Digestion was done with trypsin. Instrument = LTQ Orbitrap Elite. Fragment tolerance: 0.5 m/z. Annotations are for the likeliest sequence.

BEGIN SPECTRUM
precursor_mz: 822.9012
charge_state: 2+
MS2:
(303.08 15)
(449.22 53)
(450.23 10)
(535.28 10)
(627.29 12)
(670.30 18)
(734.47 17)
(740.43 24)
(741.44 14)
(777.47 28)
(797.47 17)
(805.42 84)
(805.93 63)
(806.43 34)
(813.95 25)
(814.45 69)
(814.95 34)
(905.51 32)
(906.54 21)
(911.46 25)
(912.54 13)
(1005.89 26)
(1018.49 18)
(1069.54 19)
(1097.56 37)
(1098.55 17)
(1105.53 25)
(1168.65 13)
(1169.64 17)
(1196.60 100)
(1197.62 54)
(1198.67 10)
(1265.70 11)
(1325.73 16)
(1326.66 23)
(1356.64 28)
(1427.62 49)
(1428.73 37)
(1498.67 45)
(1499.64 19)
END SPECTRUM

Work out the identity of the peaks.
449.22  y4
734.47  y6
905.51  y8
1018.49  y9
1105.53  y10
1325.73  y12
627.29  b5
740.43  b6
797.47  b7
911.46  b8
1097.56  b9
1196.60  b10
1356.64  b11
1427.62  b12
1498.67  b13
303.08  b2-NH3
1069.54  a9
813.95  parent-H2O++
450.23  y4 M+1
741.44  b6 M+1
906.54  y8 M+1
912.54  b8 M+1
1098.55  b9 M+1
1197.62  b10 M+1
1428.73  b12 M+1
1499.64  b13 M+1

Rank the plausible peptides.
YRGYSLGNWVC[Carbamidomethyl]AAK
Reliability: very strong
Could also be: none found

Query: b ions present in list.
b5, b6, b7, b8, b9, b10, b11, b12 and b13.